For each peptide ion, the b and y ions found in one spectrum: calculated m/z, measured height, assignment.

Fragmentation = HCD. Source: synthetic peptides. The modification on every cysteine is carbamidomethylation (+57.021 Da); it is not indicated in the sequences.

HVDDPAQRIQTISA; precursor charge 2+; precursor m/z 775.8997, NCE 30
177.09 [8] y(2)
237.13 [88] b(2)
352.16 [18] b(3)
460.22 [3] b(8)++
467.19 [74] b(4)
516.76 [2] b(9)++
580.79 [24] b(10)++
631.32 [51] b(11)++
635.28 [3] b(6)
687.86 [36] b(12)++
731.38 [24] b(13)++
763.34 [2] b(7)
788.46 [5] y(7)
916.52 [4] y(8)
919.44 [3] b(8)
1032.52 [3] b(9)
1084.61 [100] y(10)
1160.58 [4] b(10)
1199.64 [17] y(11)
1314.66 [59] y(12)
1413.73 [18] y(13)

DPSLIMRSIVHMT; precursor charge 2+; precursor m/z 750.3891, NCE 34
120.07 [4] y(1)
213.09 [13] b(2)
251.11 [26] y(2)
300.12 [27] b(3)
388.16 [69] y(3)
407.22 [3] b(7)++
413.20 [11] b(4)
450.73 [11] b(8)++
487.23 [9] y(4)
507.28 [7] b(9)++
526.29 [9] b(5)
544.29 [2] y(9)++
556.81 [10] b(10)++
600.32 [1] y(5)
600.83 [3] y(10)++
625.34 [77] b(11)++
644.35 [5] y(11)++
657.33 [2] b(6)
687.35 [2] y(6)
690.86 [14] b(12)++
692.88 [65] y(12)++
813.43 [4] b(7)
843.45 [6] y(7)
900.46 [9] b(8)
974.49 [15] y(8)
1013.54 [24] b(9)
1087.58 [18] y(9)
1112.61 [100] b(10)
1200.66 [6] y(10)
1249.67 [9] b(11)
1287.69 [6] y(11)

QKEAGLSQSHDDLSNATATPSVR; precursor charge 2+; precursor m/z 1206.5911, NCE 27
175.12 [33] y(1)
458.27 [100] y(4)
559.32 [33] y(5)
630.36 [33] y(6)
731.40 [33] y(7)
978.47 [33] y(19)++
1003.52 [33] y(10)
1013.99 [50] y(20)++
1078.51 [50] y(21)++
1116.60 [67] y(11)
1181.55 [17] b(11)
1231.63 [50] y(12)
1296.58 [33] b(12)
1346.65 [33] y(13)
1483.71 [33] y(14)
1570.75 [33] y(15)
1785.84 [17] y(17)

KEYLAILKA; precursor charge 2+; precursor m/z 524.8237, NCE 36
218.15 [100] y(2)
258.14 [21] b(2)
331.23 [28] y(3)
416.25 [3] b(7)++
421.21 [14] b(3)
444.32 [10] y(4)
515.36 [14] y(5)
534.29 [17] b(4)
605.33 [55] b(5)
628.44 [7] y(6)
718.41 [65] b(6)
791.50 [14] y(7)
831.50 [24] b(7)
920.55 [10] y(8)

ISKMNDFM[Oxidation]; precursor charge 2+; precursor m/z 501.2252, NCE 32
166.05 [100] y(1)
201.12 [19] b(2)
313.12 [25] y(2)
329.22 [3] b(3)
345.17 [2] b(6)++
428.15 [2] y(3)
542.19 [5] y(4)
574.30 [4] b(5)
673.23 [6] y(5)
689.33 [15] b(6)
801.33 [18] y(6)
836.40 [5] b(7)
888.36 [58] y(7)